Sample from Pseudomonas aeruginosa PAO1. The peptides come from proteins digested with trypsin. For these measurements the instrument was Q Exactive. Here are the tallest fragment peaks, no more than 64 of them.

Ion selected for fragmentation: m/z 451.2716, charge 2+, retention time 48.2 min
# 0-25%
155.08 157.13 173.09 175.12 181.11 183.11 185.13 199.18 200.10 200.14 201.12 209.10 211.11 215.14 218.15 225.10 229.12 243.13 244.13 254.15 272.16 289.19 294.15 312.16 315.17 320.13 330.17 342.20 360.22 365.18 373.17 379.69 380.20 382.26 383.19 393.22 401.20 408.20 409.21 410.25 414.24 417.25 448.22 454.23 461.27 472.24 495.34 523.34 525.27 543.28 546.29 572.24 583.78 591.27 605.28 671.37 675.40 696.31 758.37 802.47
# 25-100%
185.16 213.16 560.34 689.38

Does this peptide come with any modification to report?
Modifications to report: none.

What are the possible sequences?
VLEVTAAAK
ID confidence: 0.99

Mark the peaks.
155.08 (TA-H2O internal), 173.09 (TA internal), 185.16 (a_2), 200.14 (y_2-H2O), 201.12 (y_2-NH3), 211.11 (EV-H2O internal), 213.16 (b_2), 215.14 (LE-CO internal), 218.15 (y_2), 229.12 (EV internal), 243.13 (LE internal), 244.13 (TAA internal), 272.16 (y_3-NH3), 289.19 (y_3), 312.16 (EVT-H2O internal), 315.17 (TAAA internal), 330.17 (EVT internal), 342.20 (b_3), 360.22 (y_4), 401.20 (EVTA internal), 461.27 (y_5), 560.34 (y_6), 671.37 (y_7-H2O), 689.38 (y_7), 802.47 (y_8)

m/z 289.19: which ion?
The signal at m/z 289.19 is annotated y_3: the last 3 residues (AAK), charge 1+.

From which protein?
Flotillin family protein (PA3729, Q9HXR3), residues 461 to 469.

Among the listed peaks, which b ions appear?
b2 and b3.

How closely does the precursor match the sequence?
Using the theoretical m/z of 451.2713, one obtains an error of +0.7 ppm.